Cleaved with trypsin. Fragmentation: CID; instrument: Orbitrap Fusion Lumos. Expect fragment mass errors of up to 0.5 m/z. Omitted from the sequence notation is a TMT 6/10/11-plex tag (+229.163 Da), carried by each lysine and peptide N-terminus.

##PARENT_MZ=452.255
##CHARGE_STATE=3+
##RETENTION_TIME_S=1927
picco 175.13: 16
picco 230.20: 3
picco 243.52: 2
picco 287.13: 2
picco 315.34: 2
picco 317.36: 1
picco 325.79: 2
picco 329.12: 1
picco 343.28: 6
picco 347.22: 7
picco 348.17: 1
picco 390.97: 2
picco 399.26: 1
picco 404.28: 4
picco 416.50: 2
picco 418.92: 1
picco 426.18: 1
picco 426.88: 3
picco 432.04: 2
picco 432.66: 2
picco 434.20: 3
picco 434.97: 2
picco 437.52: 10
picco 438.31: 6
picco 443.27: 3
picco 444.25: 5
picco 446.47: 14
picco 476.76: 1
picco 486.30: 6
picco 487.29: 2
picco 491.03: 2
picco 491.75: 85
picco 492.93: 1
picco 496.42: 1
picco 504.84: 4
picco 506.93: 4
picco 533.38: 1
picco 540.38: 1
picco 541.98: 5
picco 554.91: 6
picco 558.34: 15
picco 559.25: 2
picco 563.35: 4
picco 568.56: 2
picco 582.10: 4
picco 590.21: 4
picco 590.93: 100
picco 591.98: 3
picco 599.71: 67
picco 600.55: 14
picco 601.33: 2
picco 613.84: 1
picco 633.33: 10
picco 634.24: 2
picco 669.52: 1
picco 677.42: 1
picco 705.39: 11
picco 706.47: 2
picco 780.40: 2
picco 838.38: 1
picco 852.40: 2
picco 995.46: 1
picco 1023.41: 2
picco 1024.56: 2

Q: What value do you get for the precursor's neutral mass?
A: Taking the proton mass 1.00728 off the m/z and then multiplying by 3 gives 1353.743 Da.

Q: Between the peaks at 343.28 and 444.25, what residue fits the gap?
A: The observed gap, 100.97, agrees with the residue mass of threonine (T), 101.05.

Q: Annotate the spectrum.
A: y1 (175.13) | y3 (347.22) | y8++ (506.93) | b1 (343.28) | b2 (444.25) | b3 (558.34) | b4 (705.39) | b5++ (426.88) | b6++ (504.84) | b8++ (590.93) | y4-NH3 (486.30) | y5-NH3 (633.33) | p-H2O+++ (446.47) | y4-NH3 M+1 (487.29) | b3 M+1 (559.25) | y5-NH3 M+1 (634.24) | b4 M+1 (706.47)

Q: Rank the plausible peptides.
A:
1. ITNFFRGDR (prob. 99%)

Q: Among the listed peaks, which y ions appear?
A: y1, y3 and y8.

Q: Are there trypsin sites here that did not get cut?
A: The missed-cleavage count is 1, with no cut after R6.